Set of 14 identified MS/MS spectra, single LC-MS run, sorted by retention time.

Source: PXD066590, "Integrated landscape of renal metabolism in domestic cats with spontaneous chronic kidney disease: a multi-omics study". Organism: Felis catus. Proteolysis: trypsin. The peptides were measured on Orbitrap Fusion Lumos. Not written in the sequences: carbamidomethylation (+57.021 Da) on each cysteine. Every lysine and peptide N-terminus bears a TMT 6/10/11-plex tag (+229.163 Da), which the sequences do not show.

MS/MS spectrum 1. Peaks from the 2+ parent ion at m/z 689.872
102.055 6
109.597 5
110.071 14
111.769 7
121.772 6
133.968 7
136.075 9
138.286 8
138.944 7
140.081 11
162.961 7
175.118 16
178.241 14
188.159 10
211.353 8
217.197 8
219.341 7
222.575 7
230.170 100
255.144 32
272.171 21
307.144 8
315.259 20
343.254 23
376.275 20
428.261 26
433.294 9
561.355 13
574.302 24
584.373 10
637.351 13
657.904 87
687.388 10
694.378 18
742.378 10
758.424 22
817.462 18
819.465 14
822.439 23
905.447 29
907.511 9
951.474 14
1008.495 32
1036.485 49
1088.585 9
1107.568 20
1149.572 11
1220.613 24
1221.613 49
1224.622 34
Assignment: LMYGQEGVPR
Estimated probability: 0.99
Assignments: 175.118 is y1, 272.171 is y2, 428.261 is y4, 742.378 is y7, 905.447 is y8, 1036.485 is y9, 343.254 is b1, 637.351 is b3, 694.378 is b4, 822.439 is b5, 951.474 is b6, 1008.495 is b7, 1107.568 is b8, 255.144 is y2-NH3, 315.259 is a1, 102.055 is immonium E, 136.075 is immonium Y, 230.170 is intact tag

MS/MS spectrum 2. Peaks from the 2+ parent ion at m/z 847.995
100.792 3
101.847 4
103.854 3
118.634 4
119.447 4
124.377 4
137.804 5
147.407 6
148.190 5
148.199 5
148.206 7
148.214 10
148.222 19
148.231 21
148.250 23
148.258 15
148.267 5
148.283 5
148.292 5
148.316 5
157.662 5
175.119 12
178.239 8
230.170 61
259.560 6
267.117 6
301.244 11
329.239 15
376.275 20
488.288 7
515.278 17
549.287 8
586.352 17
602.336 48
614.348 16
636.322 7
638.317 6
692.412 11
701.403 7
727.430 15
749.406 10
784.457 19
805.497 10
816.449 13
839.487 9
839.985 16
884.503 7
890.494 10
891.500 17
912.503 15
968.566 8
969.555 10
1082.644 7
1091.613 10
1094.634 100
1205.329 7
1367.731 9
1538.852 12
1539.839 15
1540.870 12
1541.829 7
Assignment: GNNVLYISTQK
Estimated probability: 0.90
Assignments: 376.275 is y1, 692.412 is y4, 805.497 is y5, 968.566 is y6, 515.278 is b3, 614.348 is b4, 727.430 is b5, 890.494 is b6, 586.352 is a4, 839.487 is prec-NH3++, 230.170 is intact tag, 839.985 is prec-NH3++ M+1

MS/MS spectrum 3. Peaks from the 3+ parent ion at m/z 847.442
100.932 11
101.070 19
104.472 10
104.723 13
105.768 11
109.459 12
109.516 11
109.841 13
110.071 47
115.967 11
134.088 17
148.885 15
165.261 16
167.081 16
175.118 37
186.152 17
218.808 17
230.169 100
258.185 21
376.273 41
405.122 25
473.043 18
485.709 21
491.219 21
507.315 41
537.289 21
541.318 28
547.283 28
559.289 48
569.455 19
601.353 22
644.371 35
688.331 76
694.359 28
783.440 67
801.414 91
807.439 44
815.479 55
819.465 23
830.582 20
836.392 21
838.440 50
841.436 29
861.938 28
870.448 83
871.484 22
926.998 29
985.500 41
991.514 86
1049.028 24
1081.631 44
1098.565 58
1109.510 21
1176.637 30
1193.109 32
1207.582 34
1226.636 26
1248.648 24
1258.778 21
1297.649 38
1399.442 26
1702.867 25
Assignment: DVDELPSLQPSVGSPSRPTSSR
Estimated probability: 0.90
Assignments: 175.118 is y1, 547.283 is y5, 870.448 is y17++, 926.998 is y18++, 991.514 is y19++, 1049.028 is y20++, 1098.565 is y21++, 559.289 is b3, 688.331 is b4, 801.414 is b5, 985.500 is b7, 1226.636 is b9, 1297.649 is y13-NH3, 861.938 is y17-NH3++, 841.436 is prec-H2O+++, 101.070 is immonium Q, 230.169 is intact tag

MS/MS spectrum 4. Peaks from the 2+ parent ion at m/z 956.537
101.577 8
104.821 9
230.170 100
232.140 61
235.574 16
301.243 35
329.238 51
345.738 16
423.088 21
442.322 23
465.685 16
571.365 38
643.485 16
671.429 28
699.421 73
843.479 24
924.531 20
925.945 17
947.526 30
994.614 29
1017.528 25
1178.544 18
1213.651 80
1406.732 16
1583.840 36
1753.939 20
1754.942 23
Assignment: VLEQPVVVQSVGTDGR
Estimated probability: 0.90
Assignments: 232.140 is y2, 1017.528 is y10, 1213.651 is y12, 1583.840 is y15, 329.238 is b1, 442.322 is b2, 571.365 is b3, 699.421 is b4, 994.614 is b7, 301.243 is a1, 671.429 is a4, 947.526 is prec-H2O++, 230.170 is intact tag

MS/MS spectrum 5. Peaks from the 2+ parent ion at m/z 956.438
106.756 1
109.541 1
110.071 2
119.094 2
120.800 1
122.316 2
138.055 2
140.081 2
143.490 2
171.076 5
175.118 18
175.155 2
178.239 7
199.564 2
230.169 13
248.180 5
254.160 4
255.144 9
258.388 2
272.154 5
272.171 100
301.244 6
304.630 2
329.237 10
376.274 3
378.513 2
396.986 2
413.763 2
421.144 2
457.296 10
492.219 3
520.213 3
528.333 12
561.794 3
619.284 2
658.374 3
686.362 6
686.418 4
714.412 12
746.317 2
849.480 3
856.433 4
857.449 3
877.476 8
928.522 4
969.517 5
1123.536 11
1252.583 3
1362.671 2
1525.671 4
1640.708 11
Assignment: VQAWYMDESADDPR
Estimated probability: 0.99
Assignments: 175.118 is y1, 272.171 is y2, 329.237 is b1, 457.296 is b2, 528.333 is b3, 714.412 is b4, 877.476 is b5, 1123.536 is b7, 1252.583 is b8, 1525.671 is b11, 1640.708 is b12, 254.160 is y2-H2O, 255.144 is y2-NH3, 301.244 is a1, 686.418 is a4, 849.480 is a5, 230.169 is intact tag

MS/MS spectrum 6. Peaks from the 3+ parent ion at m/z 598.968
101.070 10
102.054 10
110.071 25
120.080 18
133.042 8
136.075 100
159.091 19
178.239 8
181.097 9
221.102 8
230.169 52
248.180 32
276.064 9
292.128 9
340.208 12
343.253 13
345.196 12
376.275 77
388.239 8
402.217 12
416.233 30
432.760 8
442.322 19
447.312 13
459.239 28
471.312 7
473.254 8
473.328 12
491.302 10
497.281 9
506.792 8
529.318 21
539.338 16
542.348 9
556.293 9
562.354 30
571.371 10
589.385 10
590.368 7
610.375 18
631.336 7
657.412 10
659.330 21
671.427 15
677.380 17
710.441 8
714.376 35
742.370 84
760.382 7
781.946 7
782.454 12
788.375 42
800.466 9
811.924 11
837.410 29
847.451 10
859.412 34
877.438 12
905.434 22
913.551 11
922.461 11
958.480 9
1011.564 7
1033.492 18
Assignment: EGGWEAVCDWK
Estimated probability: 0.99
Assignments: 376.275 is y1, 562.354 is y2, 677.380 is y3, 837.410 is y4, 416.233 is b2, 473.254 is b3, 659.330 is b4, 788.375 is b5, 859.412 is b6, 958.480 is b7, 388.239 is a2, 631.336 is a4, 760.382 is a5, 102.054 is immonium E, 133.042 is immonium C(cam), 159.091 is immonium W, 230.169 is intact tag

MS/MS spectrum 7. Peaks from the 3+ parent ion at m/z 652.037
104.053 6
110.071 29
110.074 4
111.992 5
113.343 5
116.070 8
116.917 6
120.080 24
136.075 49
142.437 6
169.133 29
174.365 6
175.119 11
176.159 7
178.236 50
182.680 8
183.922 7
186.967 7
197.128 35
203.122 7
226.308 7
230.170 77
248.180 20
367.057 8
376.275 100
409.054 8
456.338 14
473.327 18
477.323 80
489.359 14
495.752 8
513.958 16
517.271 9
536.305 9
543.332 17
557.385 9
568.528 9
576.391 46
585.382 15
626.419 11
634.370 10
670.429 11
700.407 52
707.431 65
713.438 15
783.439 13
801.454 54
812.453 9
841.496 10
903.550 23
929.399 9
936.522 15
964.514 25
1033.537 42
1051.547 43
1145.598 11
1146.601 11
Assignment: LIEDTYSPVMVTK
Estimated probability: 0.99
Assignments: 376.275 is y1, 477.323 is y2, 576.391 is y3, 707.431 is y4, 903.550 is y6, 456.338 is b2, 585.382 is b3, 700.407 is b4, 801.454 is b5, 964.514 is b6, 1051.547 is b7, 783.439 is b5-H2O, 1033.537 is b7-H2O, 557.385 is a3, 936.522 is a6, 169.133 is int PV-CO, 197.128 is int PV, 104.053 is immonium M, 136.075 is immonium Y, 230.170 is intact tag

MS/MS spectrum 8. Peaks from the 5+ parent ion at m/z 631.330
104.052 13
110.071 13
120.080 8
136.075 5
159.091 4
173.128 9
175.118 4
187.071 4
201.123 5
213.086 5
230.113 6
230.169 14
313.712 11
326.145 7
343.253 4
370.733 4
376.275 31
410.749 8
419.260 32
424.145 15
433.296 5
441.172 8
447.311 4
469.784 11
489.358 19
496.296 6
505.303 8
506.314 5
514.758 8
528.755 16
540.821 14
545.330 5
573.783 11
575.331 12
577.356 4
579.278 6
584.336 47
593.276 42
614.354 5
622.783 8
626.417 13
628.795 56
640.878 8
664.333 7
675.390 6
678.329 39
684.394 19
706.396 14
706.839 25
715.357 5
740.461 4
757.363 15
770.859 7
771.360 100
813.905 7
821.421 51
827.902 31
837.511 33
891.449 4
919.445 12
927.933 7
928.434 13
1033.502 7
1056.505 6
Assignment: NGANEGFHEAVGEIMSLSAATPNHLK
Estimated probability: 0.99
Assignments: 376.275 is y1, 489.358 is y2, 626.417 is y3, 313.712 is y3++, 740.461 is y4, 370.733 is y4++, 837.511 is y5, 419.260 is y5++, 469.784 is y6++, 505.303 is y7++, 540.821 is y8++, 584.336 is y9++, 640.878 is y10++, 684.394 is y11++, 715.357 is b5, 919.445 is b7, 1056.505 is b8, 528.755 is b8++, 593.276 is b9++, 628.795 is b10++, 678.329 is b11++, 706.839 is b12++, 771.360 is b13++, 827.902 is b14++, 410.749 is y5-NH3++, 496.296 is y7-H2O++, 575.331 is y9-H2O++, 675.390 is y11-H2O++, 927.933 is b16-H2O++, 928.434 is b16-NH3++, 891.449 is a7, 173.128 is int SL-CO, 187.071 is int EG, 201.123 is int SL, 230.113 is int SAA, 104.052 is immonium M, 110.071 is immonium H, 120.080 is immonium F, 230.169 is intact tag

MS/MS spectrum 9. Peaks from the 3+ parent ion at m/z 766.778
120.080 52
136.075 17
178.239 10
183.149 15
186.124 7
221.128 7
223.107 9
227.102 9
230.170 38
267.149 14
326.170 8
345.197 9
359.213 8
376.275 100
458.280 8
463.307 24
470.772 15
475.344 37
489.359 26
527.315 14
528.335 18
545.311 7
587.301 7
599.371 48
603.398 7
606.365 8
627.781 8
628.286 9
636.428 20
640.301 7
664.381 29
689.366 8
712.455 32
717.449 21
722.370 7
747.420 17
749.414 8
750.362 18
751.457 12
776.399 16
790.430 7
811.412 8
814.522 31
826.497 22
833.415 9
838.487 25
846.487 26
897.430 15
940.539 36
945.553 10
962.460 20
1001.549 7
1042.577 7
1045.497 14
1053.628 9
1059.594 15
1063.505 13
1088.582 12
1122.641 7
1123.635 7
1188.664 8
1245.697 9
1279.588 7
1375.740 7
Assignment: ALNALNNLSVNVENQVK
Estimated probability: 0.99
Assignments: 376.275 is y1, 475.344 is y2, 603.398 is y3, 717.449 is y4, 846.487 is y5, 945.553 is y6, 1059.594 is y7, 1245.697 is y9, 528.335 is b3, 599.371 is b4, 712.455 is b5, 826.497 is b6, 940.539 is b7, 1053.628 is b8, 1042.577 is y7-NH3, 1122.641 is b9-H2O, 1123.635 is b9-NH3, 230.170 is intact tag

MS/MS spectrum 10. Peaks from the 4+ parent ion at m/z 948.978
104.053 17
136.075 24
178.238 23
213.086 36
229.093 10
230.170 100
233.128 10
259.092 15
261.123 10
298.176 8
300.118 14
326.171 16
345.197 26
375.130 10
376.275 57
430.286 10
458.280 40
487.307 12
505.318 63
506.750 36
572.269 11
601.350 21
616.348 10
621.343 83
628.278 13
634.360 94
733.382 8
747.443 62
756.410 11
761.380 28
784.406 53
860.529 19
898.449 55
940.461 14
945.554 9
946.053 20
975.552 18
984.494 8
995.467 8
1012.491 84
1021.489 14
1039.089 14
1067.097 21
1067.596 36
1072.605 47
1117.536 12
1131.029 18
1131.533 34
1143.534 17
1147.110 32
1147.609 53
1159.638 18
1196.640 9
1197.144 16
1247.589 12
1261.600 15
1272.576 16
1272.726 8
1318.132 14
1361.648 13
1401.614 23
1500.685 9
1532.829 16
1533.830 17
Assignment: DIYYNNMEEVCGGEKPYLSPDILEEK
Estimated probability: 0.99
Assignments: 376.275 is y1, 505.318 is y2, 634.360 is y3, 747.443 is y4, 860.529 is y5, 975.552 is y6, 1072.605 is y7, 1159.638 is y8, 1272.726 is y9, 1532.829 is y11, 945.554 is y12++, 1067.097 is y15++, 1147.110 is y16++, 1196.640 is y17++, 345.197 is b1, 458.280 is b2, 621.343 is b3, 784.406 is b4, 898.449 is b5, 1012.491 is b6, 1143.534 is b7, 1272.576 is b8, 1401.614 is b9, 1500.685 is b10, 1131.029 is b15++, 487.307 is y2-H2O, 616.348 is y3-H2O, 995.467 is b6-NH3, 430.286 is a2, 756.410 is a4, 984.494 is a6, 213.086 is int PD, 229.093 is int NN, 233.128 is int PY-CO, 259.092 is int EE, 261.123 is int PY, 298.176 is int LSP, 300.118 is int SPD, 326.171 is int PDI, 375.130 is int NME, 601.350 is int GGEK, 104.053 is immonium M, 136.075 is immonium Y, 230.170 is intact tag, 1067.596 is y15++ M+1, 1131.533 is b15++ M+1, 1147.609 is y16++ M+1, 1197.144 is y17++ M+1, 1533.830 is y11 M+1

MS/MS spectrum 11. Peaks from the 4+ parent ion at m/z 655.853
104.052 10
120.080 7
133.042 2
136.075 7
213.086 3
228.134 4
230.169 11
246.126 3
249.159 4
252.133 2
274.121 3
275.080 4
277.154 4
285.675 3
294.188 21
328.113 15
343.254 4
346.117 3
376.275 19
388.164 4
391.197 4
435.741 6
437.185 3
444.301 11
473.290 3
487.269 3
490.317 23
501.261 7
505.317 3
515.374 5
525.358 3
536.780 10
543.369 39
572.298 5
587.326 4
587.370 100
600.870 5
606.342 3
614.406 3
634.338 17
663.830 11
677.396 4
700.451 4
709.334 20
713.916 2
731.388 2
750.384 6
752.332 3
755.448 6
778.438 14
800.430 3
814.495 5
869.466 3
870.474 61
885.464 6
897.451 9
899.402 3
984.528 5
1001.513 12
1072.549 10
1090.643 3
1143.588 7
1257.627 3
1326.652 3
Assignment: LTVPDDMAANCIYLNIPNK
Estimated probability: 0.99
Assignments: 376.275 is y1, 490.317 is y2, 587.370 is y3, 294.188 is y3++, 700.451 is y4, 814.495 is y5, 1090.643 is y7, 343.254 is b1, 444.301 is b2, 543.369 is b3, 755.448 is b5, 870.474 is b6, 1001.513 is b7, 1072.549 is b8, 1143.588 is b9, 1257.627 is b10, 473.290 is y2-NH3, 285.675 is y3-NH3++, 525.358 is b3-H2O, 515.374 is a3, 213.086 is int PD, 228.134 is int LN, 246.126 is int CI-CO, 249.159 is int IY-CO, 274.121 is int CI, 275.080 is int NC, 277.154 is int IY, 328.113 is int PDD, 346.117 is int ANC, 388.164 is int NCI, 391.197 is int YLN, 437.185 is int CIY, 104.052 is immonium M, 133.042 is immonium C(cam), 136.075 is immonium Y, 230.169 is intact tag

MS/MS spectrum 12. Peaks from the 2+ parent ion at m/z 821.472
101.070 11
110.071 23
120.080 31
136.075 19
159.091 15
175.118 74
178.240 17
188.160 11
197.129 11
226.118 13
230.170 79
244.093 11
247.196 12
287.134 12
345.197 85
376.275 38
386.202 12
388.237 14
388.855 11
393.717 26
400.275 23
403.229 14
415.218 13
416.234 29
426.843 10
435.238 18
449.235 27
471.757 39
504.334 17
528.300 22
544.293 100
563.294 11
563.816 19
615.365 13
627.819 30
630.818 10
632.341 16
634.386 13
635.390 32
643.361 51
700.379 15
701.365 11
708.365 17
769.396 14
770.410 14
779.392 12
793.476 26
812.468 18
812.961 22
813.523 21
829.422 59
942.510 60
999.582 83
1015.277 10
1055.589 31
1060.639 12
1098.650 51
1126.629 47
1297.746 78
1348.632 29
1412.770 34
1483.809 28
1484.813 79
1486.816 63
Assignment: DAQVGELLALVER
Estimated probability: 0.99
Assignments: 175.118 is y1, 403.229 is y3, 813.523 is y7, 999.582 is y9, 1098.650 is y10, 1297.746 is y12, 345.197 is b1, 416.234 is b2, 544.293 is b3, 643.361 is b4, 700.379 is b5, 829.422 is b6, 942.510 is b7, 1055.589 is b8, 1126.629 is b9, 287.134 is y2-NH3, 386.202 is y3-NH3, 388.237 is a2, 615.365 is a4, 812.468 is prec-H2O++, 812.961 is prec-NH3++, 101.070 is immonium Q, 230.170 is intact tag

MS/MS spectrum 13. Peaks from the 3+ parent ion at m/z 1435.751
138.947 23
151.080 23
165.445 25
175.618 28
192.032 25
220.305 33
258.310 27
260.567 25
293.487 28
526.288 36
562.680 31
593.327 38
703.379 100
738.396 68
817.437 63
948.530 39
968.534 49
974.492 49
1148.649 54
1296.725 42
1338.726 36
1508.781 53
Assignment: HLEEPLSLQELDTSSGVLLPFFDPDTNIVYLCGK
Estimated probability: 0.90
Assignments: 593.327 is y3, 968.534 is y6, 1296.725 is y9, 1508.781 is y11, 738.396 is b4, 948.530 is b6, 1148.649 is b8, 703.379 is b10++, 817.437 is b12++, 974.492 is b16-H2O++

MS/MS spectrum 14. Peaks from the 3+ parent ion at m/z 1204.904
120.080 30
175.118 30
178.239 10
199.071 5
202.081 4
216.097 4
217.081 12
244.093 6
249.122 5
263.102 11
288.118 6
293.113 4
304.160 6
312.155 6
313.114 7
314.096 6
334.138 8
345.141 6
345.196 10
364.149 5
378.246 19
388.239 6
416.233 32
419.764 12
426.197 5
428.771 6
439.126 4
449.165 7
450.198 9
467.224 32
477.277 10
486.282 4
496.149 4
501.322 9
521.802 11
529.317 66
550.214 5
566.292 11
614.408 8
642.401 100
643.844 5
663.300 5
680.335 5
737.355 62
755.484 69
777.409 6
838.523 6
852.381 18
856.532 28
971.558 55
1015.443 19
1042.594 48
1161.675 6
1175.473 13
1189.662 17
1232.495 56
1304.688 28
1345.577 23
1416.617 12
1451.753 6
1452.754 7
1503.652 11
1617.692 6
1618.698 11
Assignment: DAILLTDAFDFTDQSLNSALGCYDGNVYER
Estimated probability: 0.99
Assignments: 175.118 is y1, 304.160 is y2, 467.224 is y3, 566.292 is y4, 680.335 is y5, 737.355 is y6, 852.381 is y7, 1015.443 is y8, 1175.473 is y9, 1232.495 is y10, 1345.577 is y11, 1416.617 is y12, 1503.652 is y13, 1617.692 is y14, 345.196 is b1, 416.233 is b2, 529.317 is b3, 642.401 is b4, 755.484 is b5, 856.532 is b6, 971.558 is b7, 1042.594 is b8, 1189.662 is b9, 1304.688 is b10, 1451.753 is b11, 450.198 is y3-NH3, 838.523 is b6-H2O, 388.239 is a2, 501.322 is a3, 614.408 is a4, 1161.675 is a9, 199.071 is int TD-H2O, 202.081 is int NS, 216.097 is int QS, 217.081 is int TD, 244.093 is int DQ, 249.122 is int FT, 263.102 is int FD, 288.118 is int TDA, 293.113 is int YE, 334.138 is int DAF, 345.141 is int TDQ, 364.149 is int DFT, 439.126 is int CYD, 449.165 is int DAFD, 496.149 is int GCYD, 120.080 is immonium F, 1452.754 is b11 M+1, 1618.698 is y14 M+1